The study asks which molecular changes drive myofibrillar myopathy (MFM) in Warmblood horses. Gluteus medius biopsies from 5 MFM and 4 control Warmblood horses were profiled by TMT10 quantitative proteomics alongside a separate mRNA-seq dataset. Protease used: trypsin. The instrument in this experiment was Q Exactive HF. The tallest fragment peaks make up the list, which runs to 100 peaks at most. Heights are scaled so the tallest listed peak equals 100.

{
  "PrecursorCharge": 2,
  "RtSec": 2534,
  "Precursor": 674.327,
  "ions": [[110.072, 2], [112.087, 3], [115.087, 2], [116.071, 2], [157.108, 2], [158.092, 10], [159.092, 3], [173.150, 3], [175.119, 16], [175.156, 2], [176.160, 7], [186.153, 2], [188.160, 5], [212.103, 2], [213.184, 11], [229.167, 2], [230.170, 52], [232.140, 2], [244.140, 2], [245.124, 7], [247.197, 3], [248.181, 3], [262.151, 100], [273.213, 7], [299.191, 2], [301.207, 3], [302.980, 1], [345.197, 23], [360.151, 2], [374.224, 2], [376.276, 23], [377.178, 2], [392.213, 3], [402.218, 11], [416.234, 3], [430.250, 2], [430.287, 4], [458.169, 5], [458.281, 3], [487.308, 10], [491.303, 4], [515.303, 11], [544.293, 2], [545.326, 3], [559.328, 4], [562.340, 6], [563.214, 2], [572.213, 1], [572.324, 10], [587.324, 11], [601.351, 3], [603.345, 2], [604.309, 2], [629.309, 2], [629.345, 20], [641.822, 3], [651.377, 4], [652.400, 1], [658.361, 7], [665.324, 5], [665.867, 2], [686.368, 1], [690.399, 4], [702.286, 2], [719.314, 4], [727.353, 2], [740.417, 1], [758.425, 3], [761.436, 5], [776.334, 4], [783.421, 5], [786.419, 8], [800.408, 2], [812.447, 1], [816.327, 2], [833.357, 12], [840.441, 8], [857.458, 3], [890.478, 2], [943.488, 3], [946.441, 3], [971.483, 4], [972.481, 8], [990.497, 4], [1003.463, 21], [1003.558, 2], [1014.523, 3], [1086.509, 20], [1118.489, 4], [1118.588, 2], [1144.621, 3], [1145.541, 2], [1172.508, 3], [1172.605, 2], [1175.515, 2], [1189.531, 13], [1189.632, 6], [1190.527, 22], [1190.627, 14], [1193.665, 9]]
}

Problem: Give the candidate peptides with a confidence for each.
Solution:
  [+229.1629]-DGLGGPGGMDSR, almost certain

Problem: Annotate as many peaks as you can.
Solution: 112.087 (imm(R-NH3)); 157.108 (y1-H2O); 158.092 (y1-NH3); 175.119 (y1); 212.103 (int(GGP)); 230.170 (whole tag); 244.140 (y2-H2O); 245.124 (y2-NH3); 262.151 (y2); 345.197 (b1); 374.224 (a2); 377.178 (y3); 402.218 (b2); 458.169 (int(PGGMD)); 487.308 (a3); 515.303 (b3); 572.324 (b4); 601.351 (a5); 629.345 (b5); 665.324 (parent-H2O++); 702.286 (y7-NH3); 719.314 (y7); 776.334 (y8); 783.421 (b7); 812.447 (a8); 816.327 (y9-NH3); 833.357 (y9); 840.441 (b8); 943.488 (a9); 946.441 (y10); 971.483 (b9); 1003.463 (y11); 1086.509 (b10)

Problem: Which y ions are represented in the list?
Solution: y1, y2, y3, y7, y8, y9, y10 and y11.

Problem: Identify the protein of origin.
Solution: Immunoglobulin-like and fibronectin type III domain-containing protein 1 (A0A3Q2HDI2), residues 938 to 949 (other genes whose proteins hold it: 1).

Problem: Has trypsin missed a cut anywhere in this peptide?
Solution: No, none.

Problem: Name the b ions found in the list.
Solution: b1, b2, b3, b4, b5, b7, b8, b9 and b10.